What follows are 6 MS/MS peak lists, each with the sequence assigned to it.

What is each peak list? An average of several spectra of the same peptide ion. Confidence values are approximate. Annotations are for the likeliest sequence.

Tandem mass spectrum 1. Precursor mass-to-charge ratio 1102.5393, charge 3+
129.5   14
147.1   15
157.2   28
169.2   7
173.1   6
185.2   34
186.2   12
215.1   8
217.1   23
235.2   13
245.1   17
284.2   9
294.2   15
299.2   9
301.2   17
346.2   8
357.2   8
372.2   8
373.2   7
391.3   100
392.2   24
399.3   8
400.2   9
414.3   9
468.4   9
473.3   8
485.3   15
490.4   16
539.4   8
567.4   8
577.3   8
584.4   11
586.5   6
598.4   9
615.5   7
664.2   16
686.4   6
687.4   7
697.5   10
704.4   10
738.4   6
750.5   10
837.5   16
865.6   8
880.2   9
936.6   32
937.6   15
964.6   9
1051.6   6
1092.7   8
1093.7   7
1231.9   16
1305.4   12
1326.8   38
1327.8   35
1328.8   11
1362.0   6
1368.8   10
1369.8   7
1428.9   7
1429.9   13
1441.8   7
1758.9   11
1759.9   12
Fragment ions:
147.1 → y1+
294.2 → y2+
391.3 → y3+
490.4 → y4+
750.5 → y6+
865.6 → y7+
964.6 → y8+
1092.7 → y9+
615.5 → y10++
1326.8 → y11+
664.2 → y11++
1441.8 → y12+
1758.9 → y15+
880.2 → y15++
936.6 → y16++
1231.9 → y21++
1305.4 → y22++
1362.0 → y23++
185.2 → b2+
284.2 → b3+
399.3 → b4+
584.4 → b6+
697.5 → b7+
473.3 → y4-NH3+
586.5 → y5-NH3+
567.4 → b6-NH3+
157.2 → a2+
392.2 → y3+ isotope
1093.7 → y9+ isotope
1327.8 → y11+ isotope
1759.9 → y15+ isotope
Top hit: ALVDGQLFSEEMNISTEDPHQVDFLVPFK (99%)

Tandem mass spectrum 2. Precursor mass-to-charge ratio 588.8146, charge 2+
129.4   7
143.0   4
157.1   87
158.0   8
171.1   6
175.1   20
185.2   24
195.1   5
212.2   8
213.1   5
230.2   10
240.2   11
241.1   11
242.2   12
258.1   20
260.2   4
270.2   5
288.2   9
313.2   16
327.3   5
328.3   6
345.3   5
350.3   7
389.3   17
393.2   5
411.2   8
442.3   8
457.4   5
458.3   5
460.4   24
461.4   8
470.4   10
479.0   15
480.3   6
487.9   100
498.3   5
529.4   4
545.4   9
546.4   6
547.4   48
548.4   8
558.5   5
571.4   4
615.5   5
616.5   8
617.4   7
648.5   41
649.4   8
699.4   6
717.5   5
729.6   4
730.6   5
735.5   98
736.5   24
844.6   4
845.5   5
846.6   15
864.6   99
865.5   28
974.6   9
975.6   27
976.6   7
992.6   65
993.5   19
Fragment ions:
175.1 → y1+
288.2 → y2+
389.3 → y3+
460.4 → y4+
547.4 → y5+
648.5 → y6+
735.5 → y7+
864.6 → y8+
992.6 → y9+
185.2 → b2+
313.2 → b3+
442.3 → b4+
270.2 → y2-H2O+
846.6 → y8-H2O+
975.6 → y9-NH3+
487.9 → y9-H2O++
699.4 → b7-H2O+
157.1 → a2+ or y1-H2O+
974.6 → y9-H2O+ or a10+
461.4 → y4+ isotope
548.4 → y5+ isotope
649.4 → y6+ isotope
736.5 → y7+ isotope
865.5 → y8+ isotope
976.6 → y9-NH3+ isotope
993.5 → y9+ isotope
Top hit: AIQESTSATIR (99%)

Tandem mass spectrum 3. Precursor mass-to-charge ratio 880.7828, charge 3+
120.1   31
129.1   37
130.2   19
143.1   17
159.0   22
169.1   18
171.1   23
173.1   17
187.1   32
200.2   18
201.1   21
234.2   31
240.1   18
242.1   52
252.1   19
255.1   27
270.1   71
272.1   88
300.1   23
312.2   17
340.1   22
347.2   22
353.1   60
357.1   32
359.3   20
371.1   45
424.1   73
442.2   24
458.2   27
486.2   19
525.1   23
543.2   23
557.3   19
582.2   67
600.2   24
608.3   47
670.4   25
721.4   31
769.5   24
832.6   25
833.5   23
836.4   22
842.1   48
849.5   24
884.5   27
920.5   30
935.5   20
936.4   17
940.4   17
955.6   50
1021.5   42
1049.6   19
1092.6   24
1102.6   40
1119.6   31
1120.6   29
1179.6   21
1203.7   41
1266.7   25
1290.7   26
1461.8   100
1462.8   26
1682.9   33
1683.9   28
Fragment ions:
234.2 → y2+
347.2 → y3+
608.3 → y6+
721.4 → y7+
849.5 → y8+
920.5 → y9+
1021.5 → y10+
1092.6 → y11+
1179.6 → y12+
1266.7 → y13+
1682.9 → y17+
842.1 → y17++
955.6 → y20++
1049.6 → y22++
171.1 → b2+
270.1 → b3+
371.1 → b4+
442.2 → b5+
543.2 → b6+
272.1 → b6++
600.2 → b7+
1461.8 → b16+
129.1 → y1-H2O+
252.1 → b3-H2O+
353.1 → b4-H2O+
424.1 → b5-H2O+
525.1 → b6-H2O+
582.2 → b7-H2O+
940.4 → b11-H2O+
143.1 → a2+
242.1 → a3+
120.1 → immonium F
1462.8 → b16+ isotope
1683.9 → y17+ isotope
Top hit: (+42.01)-AGVTATGMAGVPATFSSATAQIGGFLSK (99%)

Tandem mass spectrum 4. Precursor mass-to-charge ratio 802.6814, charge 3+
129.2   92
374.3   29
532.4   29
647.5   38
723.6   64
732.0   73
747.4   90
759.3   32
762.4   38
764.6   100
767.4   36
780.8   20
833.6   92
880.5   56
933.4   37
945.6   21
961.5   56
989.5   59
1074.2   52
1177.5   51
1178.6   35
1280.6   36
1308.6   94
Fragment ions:
374.3 → y3+
647.5 → y6+
762.4 → y7+
833.6 → y8+
961.5 → y9+
764.6 → y21+++
747.4 → b7+
989.5 → b9+
1177.5 → b11+
1308.6 → b12+
723.6 → b13++
880.5 → b16++
1074.2 → b20++
129.2 → y1-H2O+
1178.6 → b11+ isotope
Top hit: DSSRDADIEMGMHQADASDNLK (90%)

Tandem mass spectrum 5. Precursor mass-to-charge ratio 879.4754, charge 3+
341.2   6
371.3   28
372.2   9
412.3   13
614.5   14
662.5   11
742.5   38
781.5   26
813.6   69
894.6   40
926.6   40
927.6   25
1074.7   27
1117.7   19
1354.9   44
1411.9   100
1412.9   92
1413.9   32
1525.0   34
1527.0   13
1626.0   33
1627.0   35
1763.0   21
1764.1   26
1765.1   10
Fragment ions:
371.3 → y3+
742.5 → y6+
813.6 → y7+
926.6 → y8+
1354.9 → y12+
1411.9 → y13+
1525.0 → y14+
1626.0 → y15+
1763.0 → y16+
412.3 → b4-NH3+
372.2 → y3+ isotope
927.6 → y8+ isotope
1412.9 → y13+ isotope
1627.0 → y15+ isotope
1764.1 → y16+ isotope
Top hit: AM(+15.99)IPSSASIHTIGPLAFLAEEIVPR (90%)

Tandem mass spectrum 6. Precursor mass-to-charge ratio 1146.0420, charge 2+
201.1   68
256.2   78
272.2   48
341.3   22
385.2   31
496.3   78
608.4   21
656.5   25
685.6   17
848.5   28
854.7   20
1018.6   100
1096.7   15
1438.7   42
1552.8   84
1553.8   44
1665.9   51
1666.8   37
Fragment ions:
496.3 → y4+
1018.6 → y9+
1552.8 → y14+
1665.9 → y15+
854.7 → b8+
608.4 → b6-H2O+
1553.8 → y14+ isotope
1666.8 → y15+ isotope
Top hit: AAVTPWLDGSFQGNGFFYDAK (90%)

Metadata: Source organism: Zea mays. Spectra were acquired by HCD fragmentation. Fragment m/z values are accurate only to about 0.5.